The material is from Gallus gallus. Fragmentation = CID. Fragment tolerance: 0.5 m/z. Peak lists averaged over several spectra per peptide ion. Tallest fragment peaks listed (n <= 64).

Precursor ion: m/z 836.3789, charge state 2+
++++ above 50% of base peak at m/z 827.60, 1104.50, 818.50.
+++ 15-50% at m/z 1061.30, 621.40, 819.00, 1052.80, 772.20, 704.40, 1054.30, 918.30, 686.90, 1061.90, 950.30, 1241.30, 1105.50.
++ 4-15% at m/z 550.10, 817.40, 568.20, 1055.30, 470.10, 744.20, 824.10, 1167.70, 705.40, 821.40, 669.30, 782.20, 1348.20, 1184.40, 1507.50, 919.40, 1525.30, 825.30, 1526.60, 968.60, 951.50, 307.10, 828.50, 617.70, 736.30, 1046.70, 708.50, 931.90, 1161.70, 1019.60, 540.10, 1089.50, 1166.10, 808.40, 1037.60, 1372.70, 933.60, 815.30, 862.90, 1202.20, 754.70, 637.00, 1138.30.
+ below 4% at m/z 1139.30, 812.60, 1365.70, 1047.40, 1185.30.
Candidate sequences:
1. EGIMHGETISFYC[+57.0215]K (very high)
Modified residues: carbamidomethylation on C13
Cleavages seen: 10 of 13
Assigned peaks: 307.10 y2, 470.10 y3, 540.10 a5, 550.10 b5-18, 568.20 b5, 621.40 y10^2, 686.90 y11^2, 704.40 y5, 705.40 y5 13C, 736.30 b7-18, 772.20 y13^2, 817.40 y6, 827.60 p-18^2, 918.30 y7, 919.40 y7 13C, 950.30 b9-18, 968.60 b9, 1037.60 b10-18, 1047.40 y8, 1104.50 y9, 1105.50 y9 13C, 1184.40 b11-18, 1185.30 b11-18 13C, 1241.30 y10, 1365.70 b12, 1372.70 y11, 1507.50 b13-18